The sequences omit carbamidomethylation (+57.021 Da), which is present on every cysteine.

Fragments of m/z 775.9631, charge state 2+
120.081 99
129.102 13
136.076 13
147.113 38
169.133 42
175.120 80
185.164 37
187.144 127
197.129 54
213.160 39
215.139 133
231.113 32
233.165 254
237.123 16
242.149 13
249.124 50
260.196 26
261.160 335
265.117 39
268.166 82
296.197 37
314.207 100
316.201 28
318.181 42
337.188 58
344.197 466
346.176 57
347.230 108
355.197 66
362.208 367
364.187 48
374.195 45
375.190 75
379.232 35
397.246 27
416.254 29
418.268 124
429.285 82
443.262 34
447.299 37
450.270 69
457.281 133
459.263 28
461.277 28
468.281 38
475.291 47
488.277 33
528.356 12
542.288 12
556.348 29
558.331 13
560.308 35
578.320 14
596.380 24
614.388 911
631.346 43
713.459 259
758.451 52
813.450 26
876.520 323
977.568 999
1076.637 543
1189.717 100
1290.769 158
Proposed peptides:
1) LFTLVTYVPVASIK, 0.99
Calculated monoisotopic mass: 1549.9120 Da | Error: -0.2 ppm | Share of listed intensity explained: 88% | Bond coverage: 11 of 13 | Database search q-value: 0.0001 | Neutral mass: 1549.912 Da
Fragment ions:
977.568	y9
614.388	y6
1076.637	y10
344.197	b3-H2O
362.208	b3
261.160	b2
876.520	y8
713.459	y7
233.165	a2
1290.769	y12
215.139	TL internal
457.281	b4-H2O
187.144	TL-CO internal
418.268	y4
347.230	y3
314.207	TLV internal
1189.717	y11
120.081	Imm-F
268.166	PVA internal
355.197	PVAS internal
346.176	VTY-H2O internal
197.129	VP internal
249.124	FT internal
364.187	VTY internal
475.291	b4
169.133	VP-CO internal
265.117	TY internal
213.160	LV internal
147.113	y1
468.281	PVASI internal
447.299	a4
185.164	LV-CO internal
296.197	VPV internal
231.113	FT-H2O internal
556.348	b5-H2O
459.263	YVPV internal
461.277	FTLV internal
260.196	y2
596.380	y6-H2O
237.123	TY-CO internal
129.102	y1-H2O
136.076	Imm-Y

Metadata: Organisms in this study: Spodoptera frugiperda and Trichoplusia ni. Sample details: strain: High Five; material: cells; extract: tryptic peptides, high pH reversed-phase prefractionated; method: MaxQuant Andromeda peak list, HCD FTMS. Proteins were cut into peptides with trypsin. Fragment peaks have been charge-reduced to 1+ wherever their charge could be determined.